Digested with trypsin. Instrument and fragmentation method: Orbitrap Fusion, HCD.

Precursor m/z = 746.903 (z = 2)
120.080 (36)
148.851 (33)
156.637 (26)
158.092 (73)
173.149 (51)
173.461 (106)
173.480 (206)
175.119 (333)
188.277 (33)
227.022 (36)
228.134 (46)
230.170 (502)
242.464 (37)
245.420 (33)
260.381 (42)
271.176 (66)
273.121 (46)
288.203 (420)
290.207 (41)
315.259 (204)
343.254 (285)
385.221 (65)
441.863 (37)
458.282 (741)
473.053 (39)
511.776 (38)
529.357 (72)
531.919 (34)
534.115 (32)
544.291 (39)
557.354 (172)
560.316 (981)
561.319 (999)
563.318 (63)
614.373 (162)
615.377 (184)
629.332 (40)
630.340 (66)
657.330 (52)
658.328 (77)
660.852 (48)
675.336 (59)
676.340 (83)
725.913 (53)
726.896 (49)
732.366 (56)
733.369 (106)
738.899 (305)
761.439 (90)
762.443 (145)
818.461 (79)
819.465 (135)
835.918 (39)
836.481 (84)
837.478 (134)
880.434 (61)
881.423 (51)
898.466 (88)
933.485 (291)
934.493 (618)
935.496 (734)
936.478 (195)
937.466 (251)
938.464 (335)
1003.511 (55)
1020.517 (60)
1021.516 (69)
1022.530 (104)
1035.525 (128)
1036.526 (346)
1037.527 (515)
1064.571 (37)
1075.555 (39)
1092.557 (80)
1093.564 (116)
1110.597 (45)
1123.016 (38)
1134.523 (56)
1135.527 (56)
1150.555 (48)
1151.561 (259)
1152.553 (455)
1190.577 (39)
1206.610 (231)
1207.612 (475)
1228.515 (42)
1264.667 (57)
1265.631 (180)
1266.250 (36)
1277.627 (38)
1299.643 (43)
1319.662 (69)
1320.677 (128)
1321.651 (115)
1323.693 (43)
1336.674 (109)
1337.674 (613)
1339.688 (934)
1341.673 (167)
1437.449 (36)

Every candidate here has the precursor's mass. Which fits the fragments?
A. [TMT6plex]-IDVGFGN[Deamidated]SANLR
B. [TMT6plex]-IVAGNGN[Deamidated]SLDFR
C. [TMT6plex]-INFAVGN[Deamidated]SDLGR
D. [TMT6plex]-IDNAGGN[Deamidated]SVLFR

It is A, [TMT6plex]-IDVGFGN[Deamidated]SANLR. Per candidate, the matched b and y ions number 15 for A, 3 for B, 4 for C and 5 for D.

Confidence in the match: 0.99
Peak identities: 560.316: y(5), 458.282: b(2), 230.170: cleaved tag, 288.203: y(2), 175.119: y(1), 933.485: b(7), 343.254: b(1), 315.259: a(1), 557.354: b(3), 614.373: b(4), 1035.525: y(10), 761.439: b(5), 818.461: b(6), 158.092: y(1)-NH3, 529.357: a(3), 1021.516: b(8) 13C, 271.176: y(2)-NH3, 385.221: y(3)-NH3, 1020.517: b(8), 675.336: y(6), 732.366: y(7), 657.330: y(6)-H2O, 1150.555: y(11), 273.121: internal SAN, 120.080: immonium F